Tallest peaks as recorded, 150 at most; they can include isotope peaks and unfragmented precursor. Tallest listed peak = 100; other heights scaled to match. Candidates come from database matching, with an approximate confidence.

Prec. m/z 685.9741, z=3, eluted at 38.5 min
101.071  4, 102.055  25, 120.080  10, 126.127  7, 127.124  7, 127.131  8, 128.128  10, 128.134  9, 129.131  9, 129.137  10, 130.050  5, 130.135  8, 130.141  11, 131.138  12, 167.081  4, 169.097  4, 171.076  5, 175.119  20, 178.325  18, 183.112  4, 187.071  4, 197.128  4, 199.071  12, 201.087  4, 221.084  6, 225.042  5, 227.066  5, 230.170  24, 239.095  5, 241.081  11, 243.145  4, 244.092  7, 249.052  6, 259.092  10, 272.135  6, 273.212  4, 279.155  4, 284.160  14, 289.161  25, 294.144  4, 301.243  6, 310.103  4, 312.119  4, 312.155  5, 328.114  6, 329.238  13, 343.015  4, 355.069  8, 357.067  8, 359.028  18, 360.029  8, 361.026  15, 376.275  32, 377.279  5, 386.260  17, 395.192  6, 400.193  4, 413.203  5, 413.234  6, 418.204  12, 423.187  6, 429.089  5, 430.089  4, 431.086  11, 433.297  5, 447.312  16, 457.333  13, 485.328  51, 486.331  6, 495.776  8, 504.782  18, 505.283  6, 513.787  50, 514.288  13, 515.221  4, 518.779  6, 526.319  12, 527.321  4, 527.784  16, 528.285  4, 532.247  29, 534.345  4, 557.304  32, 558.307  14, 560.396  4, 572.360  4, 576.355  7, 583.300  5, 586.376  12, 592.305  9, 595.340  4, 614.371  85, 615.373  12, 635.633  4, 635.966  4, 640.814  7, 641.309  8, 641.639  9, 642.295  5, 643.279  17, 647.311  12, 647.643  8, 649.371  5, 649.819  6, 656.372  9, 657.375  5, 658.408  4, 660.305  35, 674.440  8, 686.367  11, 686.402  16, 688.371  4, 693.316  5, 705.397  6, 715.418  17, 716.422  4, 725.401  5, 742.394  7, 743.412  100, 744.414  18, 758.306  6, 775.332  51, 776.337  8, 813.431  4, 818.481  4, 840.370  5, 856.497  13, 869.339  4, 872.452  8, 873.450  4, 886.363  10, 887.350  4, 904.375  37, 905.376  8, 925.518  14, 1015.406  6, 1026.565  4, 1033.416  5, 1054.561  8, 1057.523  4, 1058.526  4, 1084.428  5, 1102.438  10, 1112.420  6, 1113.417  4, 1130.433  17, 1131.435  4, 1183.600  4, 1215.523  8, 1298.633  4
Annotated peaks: 175.12 (y(1) +R); 289.16 (y(2) +N); 418.20 (y(3) +E); 532.25 (y(4) +N); 660.31 (y(5) +Q); 775.33 (y(6) +D); 904.38 (y(7) +E); 1033.42 (y(8) +E); 329.24 (b(1) +(+229.16)-V); 386.26 (b(2) +G); 485.33 (b(3) +V); 614.37 (b(4) +E); 743.41 (b(5) +E); 856.50 (b(6) +L); 272.14 (y(2)-NH3); 400.19 (y(3)-H2O); 515.22 (y(4)-NH3); 642.30 (y(5)-H2O); 643.28 (y(5)-NH3); 758.31 (y(6)-NH3); 886.36 (y(7)-H2O); 887.35 (y(7)-NH3); 1015.41 (y(8)-H2O); 1102.44 (y(9)-H3PO4); 1215.52 (y(10)-H3PO4); 725.40 (b(5)-H2O); 925.52 (b(7)-H3PO4); 1054.56 (b(8)-H3PO4); 1183.60 (b(9)-H3PO4); 1298.63 (b(10)-H3PO4); 301.24 (a(1)); 457.33 (a(3)); 586.38 (a(4)); 715.42 (a(5)); 241.08 (EE-H2O internal); 244.09 (DQ internal); 259.09 (EE internal); 101.07 (immonium Q); 102.06 (immonium E); 230.17 (whole tag); 126.13 (reporter); 127.12 (reporter); 127.13 (reporter); 128.13 (reporter); 128.13 (reporter); 129.13 (reporter); 129.14 (reporter); 130.14 (reporter); 130.14 (reporter); 131.14 (reporter); 486.33 (b(3) M+1); 615.37 (b(4) M+1); 716.42 (a(5) M+1); 744.41 (b(5) M+1); 776.34 (y(6) M+1); 905.38 (y(7) M+1)
First choice: (+229.16)-VGVEELS(+79.97)EEDQNENR [99%]
Modifications: a TMT 6/10/11-plex tag on the N-terminus and phosphorylation on S7
Formula: C77[13C]4H132N22[15N]O37P
Theoretical neutral mass: 2054.8997 Da
Precursor mass error: +0.4 ppm
Source protein: Sodium/hydrogen exchanger 7 (Slc9a7, Q8BLV3)
Protein positions: 540-554
Residues whose order the peaks leave open: none

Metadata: Sample source (organism): Mus musculus. The sample: strain: C57BL/6J; material: quadriceps muscle; extract: TiO2 phosphopeptide enrichment (acetyl-lysine flow-through); sex: male; mixed groups: young, aged, aged + Corylin, pooled reference. Protein digestion was performed with trypsin. Recorded on Orbitrap Fusion Lumos.